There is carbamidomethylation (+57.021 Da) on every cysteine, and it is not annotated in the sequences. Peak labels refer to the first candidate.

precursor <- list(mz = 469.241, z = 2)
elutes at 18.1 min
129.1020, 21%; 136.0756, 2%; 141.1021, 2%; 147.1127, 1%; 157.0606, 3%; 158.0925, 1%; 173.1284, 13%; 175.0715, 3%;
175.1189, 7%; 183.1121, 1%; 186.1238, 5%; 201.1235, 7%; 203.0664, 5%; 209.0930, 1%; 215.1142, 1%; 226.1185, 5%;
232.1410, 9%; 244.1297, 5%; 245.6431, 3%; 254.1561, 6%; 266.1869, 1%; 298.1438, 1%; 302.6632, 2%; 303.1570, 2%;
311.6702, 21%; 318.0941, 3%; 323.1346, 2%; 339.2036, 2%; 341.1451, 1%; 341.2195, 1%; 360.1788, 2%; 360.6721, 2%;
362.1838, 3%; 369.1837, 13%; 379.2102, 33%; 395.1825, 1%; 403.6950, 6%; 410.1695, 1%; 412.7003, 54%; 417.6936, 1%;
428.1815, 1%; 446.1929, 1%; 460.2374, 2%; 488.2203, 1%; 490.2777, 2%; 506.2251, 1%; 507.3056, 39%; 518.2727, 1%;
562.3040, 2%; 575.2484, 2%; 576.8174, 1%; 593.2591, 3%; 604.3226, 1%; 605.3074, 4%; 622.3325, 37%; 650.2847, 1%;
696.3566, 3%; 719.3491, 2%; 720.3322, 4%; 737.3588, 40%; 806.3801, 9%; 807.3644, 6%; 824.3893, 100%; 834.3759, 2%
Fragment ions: 175.1189 (y1 +R), 232.1410 (y2 +G), 379.2102 (y3 +F), 507.3056 (y4 +K), 254.1561 (y4++), 622.3325 (y5 +D), 311.6702 (y5++), 737.3588 (y6 +D), 369.1837 (y6++), 824.3893 (y7 +S), 412.7003 (y7++), 201.1235 (b2 +IS), 158.0925 (y1-NH3), 215.1142 (y2-NH3), 362.1838 (y3-NH3), 490.2777 (y4-NH3), 245.6431 (y4-NH3++), 604.3226 (y5-H2O), 605.3074 (y5-NH3), 302.6632 (y5-H2O++), 303.1570 (y5-NH3++), 719.3491 (y6-H2O), 720.3322 (y6-NH3), 360.1788 (y6-H2O++), 360.6721 (y6-NH3++), 806.3801 (y7-H2O), 807.3644 (y7-NH3), 403.6950 (y7-H2O++), 183.1121 (b2-H2O), 298.1438 (b3-H2O), 173.1284 (a2), 460.2374 (parent-H2O++), 175.0715 (int SD-CO), 203.0664 (int SD), 244.1297 (int DK), 318.0941 (int SDD), 446.1929 (int SDDK), 506.2251 (int DDKF)
Putative IDs:
1. ISDDKFGR (99%)
Mods: none
Formula: C40H64N12O14
Calculated monoisotopic mass: 936.4665 Da
Share of listed intensity explained: 87%
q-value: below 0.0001
Protein match: Coatomer subunit delta (Arcn1, Q5XJY5)
Neutral mass: 936.467 Da
Stretches of unproven order: none

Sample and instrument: Organism: Mus musculus. Experimental condition: material: liver; extract: carbamyl-lysine peptide immunoenrichment. Digestion protease: trypsin. Fragmentation by HCD; spectra measured on Orbitrap Fusion Lumos.